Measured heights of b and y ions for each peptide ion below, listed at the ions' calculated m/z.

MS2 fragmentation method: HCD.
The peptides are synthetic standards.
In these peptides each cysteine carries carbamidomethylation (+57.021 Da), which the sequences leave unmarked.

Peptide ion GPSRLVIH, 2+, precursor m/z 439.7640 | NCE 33
155.081|1[b2] 156.077|100[y1]
269.161|9[y2] 398.215|5[b4]
411.253|2[y7++] 511.299|6[b5]
610.367|28[b6] 723.451|33[b7]
724.446|15[y6]

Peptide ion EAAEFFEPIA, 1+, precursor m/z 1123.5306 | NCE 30
201.087|50[b2] 203.139|28[y2]
272.124|38[b3] 300.192|100[y3]
401.167|38[b4] 429.234|14[y4]
548.235|43[b5] 695.304|31[b6]
824.346|11[b7]

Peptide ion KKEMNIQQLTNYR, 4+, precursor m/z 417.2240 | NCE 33
129.102|60[b2++] 175.119|62[y1]
257.197|3[b2] 277.140|2[y4++]
316.165|3[b5++] 333.682|1[y5++]
334.180|1[b8+++] 338.182|31[y2]
372.707|17[b6++] 386.240|3[b3]
436.737|25[b7++] 452.225|75[y3]
500.766|11[b8++] 517.280|9[b4]
553.273|100[y4] 631.323|10[b5]
666.357|9[y5] 744.407|8[b6]
872.466|4[b7]

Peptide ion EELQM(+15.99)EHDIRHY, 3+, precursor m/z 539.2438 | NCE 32
182.081|85[y1] 259.092|25[b2]
294.666|45[y4++] 319.140|85[y2]
420.709|25[y6++] 475.241|25[y3]
485.230|20[y7++] 558.748|100[y8++]
588.325|70[y4] 622.777|60[y9++]
679.320|80[y10++] 703.352|50[y5]
969.454|20[y7]

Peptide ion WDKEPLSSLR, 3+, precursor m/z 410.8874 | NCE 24
175.119|5[y1] 231.637|3[y4++]
288.203|5[y2] 302.114|2[b2]
328.656|9[b5++] 336.706|8[y6++]
375.235|18[y3] 385.198|2[b6++]
430.208|2[b3] 462.267|100[y4]
465.274|5[y8++] 522.788|17[y9++]
559.251|9[b4] 575.351|9[y5]
656.304|9[b5] 672.404|19[y6]
769.388|1[b6] 801.446|7[y7]

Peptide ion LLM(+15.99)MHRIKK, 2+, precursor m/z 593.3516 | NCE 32
147.113|58[y1] 227.175|74[b2]
275.208|32[y2] 374.211|42[b3]
399.709|21[b6++] 480.268|89[y7++]
520.299|100[b8++] 536.810|95[y8++]
544.393|42[y4] 642.310|11[b5]
681.452|68[y5] 798.411|26[b6]
812.492|89[y6] 911.495|16[b7]
959.528|68[y7] 1039.590|21[b8]